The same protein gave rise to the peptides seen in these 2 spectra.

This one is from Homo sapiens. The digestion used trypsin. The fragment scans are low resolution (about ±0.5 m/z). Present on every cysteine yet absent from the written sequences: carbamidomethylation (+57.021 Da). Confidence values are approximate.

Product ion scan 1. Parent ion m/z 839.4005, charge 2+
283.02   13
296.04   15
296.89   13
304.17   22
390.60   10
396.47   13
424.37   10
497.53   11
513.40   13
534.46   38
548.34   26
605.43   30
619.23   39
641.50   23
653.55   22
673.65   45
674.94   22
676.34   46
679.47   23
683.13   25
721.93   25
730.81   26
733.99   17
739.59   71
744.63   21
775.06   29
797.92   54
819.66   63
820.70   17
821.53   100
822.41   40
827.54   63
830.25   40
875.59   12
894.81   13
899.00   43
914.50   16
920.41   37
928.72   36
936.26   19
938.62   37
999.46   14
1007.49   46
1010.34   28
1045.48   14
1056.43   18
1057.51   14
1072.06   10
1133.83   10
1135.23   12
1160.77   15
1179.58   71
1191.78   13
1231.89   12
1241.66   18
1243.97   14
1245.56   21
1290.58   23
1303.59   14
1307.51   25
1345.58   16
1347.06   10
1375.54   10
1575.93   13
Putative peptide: LSLGQGDSTE[+14.0157]AATEER
How sure: 90%
Runners-up: -
Matched peaks:
* 296.04 = b3-H2O
* 304.17 = y2
* 534.46 = y4
* 605.43 = y5
* 653.55 = b7-H2O
* 676.34 = y6
* 683.13 = y13++
* 739.59 = y14++
* 819.66 = y7
* 820.70 = y7 iso1
* 830.25 = prec-H2O++
* 920.41 = y8
* 1007.49 = y9
* 1056.43 = b11-NH3
* 1057.51 = b11-NH3 iso1
* 1179.58 = y11
* 1245.56 = b13
* 1290.58 = y12-NH3
* 1307.51 = y12

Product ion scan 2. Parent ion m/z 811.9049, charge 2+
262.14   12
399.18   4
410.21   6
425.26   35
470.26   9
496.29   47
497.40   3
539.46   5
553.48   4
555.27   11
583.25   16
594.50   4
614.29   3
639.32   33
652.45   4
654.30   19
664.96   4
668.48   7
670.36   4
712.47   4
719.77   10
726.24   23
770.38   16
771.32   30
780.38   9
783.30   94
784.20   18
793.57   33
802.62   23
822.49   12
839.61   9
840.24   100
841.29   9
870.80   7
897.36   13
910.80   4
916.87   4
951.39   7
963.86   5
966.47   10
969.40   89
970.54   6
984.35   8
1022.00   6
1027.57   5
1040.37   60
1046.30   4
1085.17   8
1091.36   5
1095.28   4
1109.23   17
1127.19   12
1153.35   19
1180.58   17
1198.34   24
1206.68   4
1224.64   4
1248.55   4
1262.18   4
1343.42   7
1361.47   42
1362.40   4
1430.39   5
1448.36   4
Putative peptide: LAVDALAEGGSE[+14.0157]AYSR
How sure: 90%
Runners-up: -
Matched peaks:
* 262.14 = y2
* 399.18 = b4
* 425.26 = y3
* 470.26 = b5
* 496.29 = y4
* 497.40 = y4 iso1
* 555.27 = a6
* 583.25 = b6
* 639.32 = y5
* 654.30 = b7
* 670.36 = y13++
* 719.77 = y14++
* 726.24 = y6
* 783.30 = y7 or b8
* 802.62 = prec-H2O++
* 840.24 = y8
* 841.29 = y8 iso1
* 897.36 = b10
* 951.39 = y9-H2O
* 966.47 = b11-H2O
* 969.40 = y9
* 970.54 = y9 iso1
* 984.35 = b11
* 1040.37 = y10
* 1153.35 = y11
* 1180.58 = b13-H2O
* 1198.34 = b13
* 1224.64 = y12
* 1343.42 = b14-H2O
* 1361.47 = b14
* 1362.40 = b14 iso1

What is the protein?
Protein FAM83H (FAM83H, Q6ZRV2).

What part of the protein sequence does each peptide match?
LAVDALAEGGSEAYSR (30-45), LSLGQGDSTEAATEER (1002-1017).

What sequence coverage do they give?
Coverage 3% (32/1179 residues).